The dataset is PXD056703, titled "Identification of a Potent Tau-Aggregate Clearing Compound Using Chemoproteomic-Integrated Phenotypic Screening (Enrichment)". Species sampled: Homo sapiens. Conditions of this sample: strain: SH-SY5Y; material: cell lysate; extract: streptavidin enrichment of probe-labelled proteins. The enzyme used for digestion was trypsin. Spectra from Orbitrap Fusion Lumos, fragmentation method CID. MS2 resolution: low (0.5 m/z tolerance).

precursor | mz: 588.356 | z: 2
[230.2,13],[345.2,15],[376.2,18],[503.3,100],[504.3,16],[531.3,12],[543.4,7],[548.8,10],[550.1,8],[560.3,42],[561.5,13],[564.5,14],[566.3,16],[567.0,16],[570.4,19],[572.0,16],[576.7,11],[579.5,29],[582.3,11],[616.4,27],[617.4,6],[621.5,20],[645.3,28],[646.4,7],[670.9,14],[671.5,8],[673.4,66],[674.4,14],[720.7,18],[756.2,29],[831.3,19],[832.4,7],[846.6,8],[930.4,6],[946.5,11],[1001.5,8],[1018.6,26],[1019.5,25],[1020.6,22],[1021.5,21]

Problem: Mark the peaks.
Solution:
376.2	y_1
503.3	b_3
504.3	b_3 iso1
543.4	y_3-NH3
560.3	y_3
561.5	y_3 iso1
579.5	precursor-H2O 2+
616.4	b_4
617.4	b_4 iso1
673.4	y_4
674.4	y_4 iso1

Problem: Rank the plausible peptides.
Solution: [TMT6plex]-GTDLPSK[TMT6plex] - 90%

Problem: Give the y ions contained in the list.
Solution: y1, y3 and y4.